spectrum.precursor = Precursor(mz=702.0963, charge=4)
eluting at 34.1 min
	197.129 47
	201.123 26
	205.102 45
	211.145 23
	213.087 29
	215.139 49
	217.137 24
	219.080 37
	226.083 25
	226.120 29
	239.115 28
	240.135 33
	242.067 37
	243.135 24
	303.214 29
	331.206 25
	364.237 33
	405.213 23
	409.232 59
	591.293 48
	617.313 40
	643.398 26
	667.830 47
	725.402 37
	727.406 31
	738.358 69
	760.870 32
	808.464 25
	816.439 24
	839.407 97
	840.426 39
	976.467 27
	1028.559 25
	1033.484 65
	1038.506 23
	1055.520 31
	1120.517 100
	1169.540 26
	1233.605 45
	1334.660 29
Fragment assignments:
m/z 405.213: y3 +TER
m/z 591.293: y4 +W
m/z 738.358: y5 +F
m/z 839.407: y6 +T
m/z 976.467: y7 +H
m/z 1033.484: y8 +G
m/z 1120.517: y9 +S
m/z 1233.605: y10 +L
m/z 617.313: y10^2
m/z 1334.660: y11 +T
m/z 667.830: y11^2
m/z 760.870: y12^2 +W
m/z 364.237: b3 +LLH
m/z 725.402: b6 +TLM(ox)
m/z 1055.520: b9 +NES
m/z 1038.506: b9-NH3
m/z 1169.540: b10-NH3
m/z 197.129: internal TL-H2O
m/z 201.123: internal LS
m/z 215.139: internal TL
m/z 219.080: internal SM
m/z 239.115: internal HT
Best match: LLHTLM(ox)NESMVWTLSGHTFWTER (0.98)
PTMs: oxidation on M6
Formula: C126H189N33O36S2
Monoisotopic mass: 2804.3414 Da
Mass error: +5.2 ppm
Share of listed intensity explained: 63%
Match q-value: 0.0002
Protein: Plastocyanin-like domain-containing protein (NITMOv2_3660, A0A0K2GHG0)
Location: 1115-1137
Observed mass: 2804.356 Da
Order not shown by the fragments: L1-H3, T4-M6, N7-S9, M10-V11, T21-R23

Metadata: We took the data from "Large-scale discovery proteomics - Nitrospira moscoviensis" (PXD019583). organism=Nitrospira moscoviensis. Sample conditions: strain: M-1; genome: NZ_CP011801.1; material: cells; medium: NOB mineral salts medium with nitrite; setting: membrane bioreactor, steady state; extract: membrane protein fraction (DDM solubilised). The enzyme used for digestion was trypsin. Instrument | Q Exactive.